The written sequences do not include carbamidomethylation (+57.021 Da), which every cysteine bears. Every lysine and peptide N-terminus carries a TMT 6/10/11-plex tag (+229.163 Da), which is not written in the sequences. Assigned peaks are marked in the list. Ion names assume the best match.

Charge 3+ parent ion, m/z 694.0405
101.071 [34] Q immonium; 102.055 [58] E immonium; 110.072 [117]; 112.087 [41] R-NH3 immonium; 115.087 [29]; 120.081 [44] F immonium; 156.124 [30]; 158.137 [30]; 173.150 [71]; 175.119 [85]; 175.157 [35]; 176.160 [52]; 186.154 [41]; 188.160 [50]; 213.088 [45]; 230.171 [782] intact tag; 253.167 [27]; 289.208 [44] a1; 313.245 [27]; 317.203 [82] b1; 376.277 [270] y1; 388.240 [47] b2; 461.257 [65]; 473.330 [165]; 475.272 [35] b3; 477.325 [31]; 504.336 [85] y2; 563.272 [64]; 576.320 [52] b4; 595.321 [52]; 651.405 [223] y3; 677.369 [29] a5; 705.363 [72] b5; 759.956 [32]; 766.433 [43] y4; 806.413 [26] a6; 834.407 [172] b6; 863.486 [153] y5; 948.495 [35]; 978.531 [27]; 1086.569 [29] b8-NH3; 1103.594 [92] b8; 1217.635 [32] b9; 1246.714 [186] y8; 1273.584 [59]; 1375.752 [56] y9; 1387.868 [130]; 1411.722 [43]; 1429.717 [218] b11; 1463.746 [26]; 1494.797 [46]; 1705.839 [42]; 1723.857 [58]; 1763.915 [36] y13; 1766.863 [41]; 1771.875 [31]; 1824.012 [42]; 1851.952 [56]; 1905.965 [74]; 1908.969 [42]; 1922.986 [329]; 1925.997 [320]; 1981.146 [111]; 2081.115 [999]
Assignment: SASTEELRNPDFQK (0.99)
Mods: only the fixed ones
Monoisotopic mass: 2079.1002 Da
Precursor error: -0.3 ppm
Matched intensity: 45%
Cleavages seen: 12 of 13
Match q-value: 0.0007
From protein: KN motif and ankyrin repeat domain-containing protein 1 (KANK1, Q14678)
Location: 879-892
Protein's organism: Homo sapiens
Precursor neutral mass: 2079.100 Da
Order taken from the database: L7-R8

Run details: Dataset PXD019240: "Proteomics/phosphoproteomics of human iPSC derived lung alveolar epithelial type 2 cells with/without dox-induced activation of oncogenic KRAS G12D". Origin (species): Homo sapiens. Experimental condition: strain: iPSC line with NKX2-1 GFP and SFTPC tdTomato reporters; material: iPSC-derived alveolar epithelial type 2 cells; genotype: doxycycline-inducible KRAS G12D in AAVS1; extract: whole proteome; tmt mix: doxycycline vs vehicle. Proteins were cut into peptides with trypsin. Note that the instrument was Q Exactive HF-X. Note that fragments of known charge are reported as if singly charged.